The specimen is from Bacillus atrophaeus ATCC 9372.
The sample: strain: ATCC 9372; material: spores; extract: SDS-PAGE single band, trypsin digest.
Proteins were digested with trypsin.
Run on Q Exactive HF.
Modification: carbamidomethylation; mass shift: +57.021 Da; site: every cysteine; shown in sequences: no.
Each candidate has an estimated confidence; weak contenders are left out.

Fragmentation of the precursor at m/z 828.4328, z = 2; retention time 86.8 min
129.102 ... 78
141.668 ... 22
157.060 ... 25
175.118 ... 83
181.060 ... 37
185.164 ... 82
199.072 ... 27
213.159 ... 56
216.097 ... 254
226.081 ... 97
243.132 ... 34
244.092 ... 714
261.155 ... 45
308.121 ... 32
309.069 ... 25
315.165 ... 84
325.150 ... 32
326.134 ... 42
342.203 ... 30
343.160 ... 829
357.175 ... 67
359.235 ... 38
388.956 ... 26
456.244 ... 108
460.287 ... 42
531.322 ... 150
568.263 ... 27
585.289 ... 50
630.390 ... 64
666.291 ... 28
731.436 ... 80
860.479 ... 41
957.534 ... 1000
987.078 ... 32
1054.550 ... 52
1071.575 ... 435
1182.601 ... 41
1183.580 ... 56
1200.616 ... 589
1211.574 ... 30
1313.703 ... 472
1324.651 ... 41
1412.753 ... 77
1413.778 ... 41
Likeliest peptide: NEVIENPETVATAIR
Conf.: 99%
Elemental formula: C70H118N20O26; Calculated monoisotopic mass: 1654.8526 Da; Error: -0.9 ppm; Cleavages seen: 12 of 14; From protein: Threonine synthase (BATR1942_13950, A0ABN3ZDR2); Taxon: Bacillus atrophaeus; Neutral mass: 1654.851 Da; Residues the ladder does not order: N1-E2, A13-I14
Labelled peaks: 175.118 (y1); 185.164 (int(VI-CO)); 213.159 (int(VI)); 216.097 (a2); 226.081 (b2-H2O); 243.132 (int(IE)); 244.092 (b2); 315.165 (a3); 325.150 (b3-H2O); 326.134 (b3-NH3); 342.203 (int(EVI)); 343.160 (b3); 357.175 (int(IEN)); 359.235 (y3); 456.244 (b4); 460.287 (y4); 531.322 (y5); 568.263 (b5-NH3); 585.289 (b5); 630.390 (y6); 731.436 (y7); 860.479 (y8); 957.534 (y9); 1054.550 (y10-NH3); 1071.575 (y10); 1182.601 (y11-H2O); 1183.580 (y11-NH3); 1200.616 (y11); 1313.703 (y12)